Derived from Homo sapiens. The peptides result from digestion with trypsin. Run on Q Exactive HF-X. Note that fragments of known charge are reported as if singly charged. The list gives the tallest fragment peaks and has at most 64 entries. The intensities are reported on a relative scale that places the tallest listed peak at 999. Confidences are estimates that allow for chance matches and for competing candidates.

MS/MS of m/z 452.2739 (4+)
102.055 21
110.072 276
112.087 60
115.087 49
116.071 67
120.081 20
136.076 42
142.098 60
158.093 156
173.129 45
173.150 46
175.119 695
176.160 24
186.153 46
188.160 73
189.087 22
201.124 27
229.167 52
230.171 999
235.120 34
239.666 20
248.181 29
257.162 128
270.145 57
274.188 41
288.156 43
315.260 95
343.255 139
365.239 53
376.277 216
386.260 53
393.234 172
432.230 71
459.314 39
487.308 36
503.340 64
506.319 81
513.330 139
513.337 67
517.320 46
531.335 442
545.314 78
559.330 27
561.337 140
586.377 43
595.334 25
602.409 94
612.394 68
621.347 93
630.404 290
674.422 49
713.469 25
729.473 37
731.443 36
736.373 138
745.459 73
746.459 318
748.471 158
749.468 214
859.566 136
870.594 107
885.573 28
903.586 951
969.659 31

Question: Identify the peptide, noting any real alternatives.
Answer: (+229.16)-YIDDTVK(+229.16)HK(+229.16)
Certainty: near certain, 99%

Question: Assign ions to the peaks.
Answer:
m/z 110.072: Imm-H
m/z 136.076: Imm-Y
m/z 230.171: cleaved tag
m/z 365.239: a1
m/z 376.277: y1
m/z 393.234: b1
m/z 506.319: b2
m/z 513.337: y2
m/z 621.347: b3
m/z 736.373: b4
m/z 870.594: y3
m/z 969.659: y4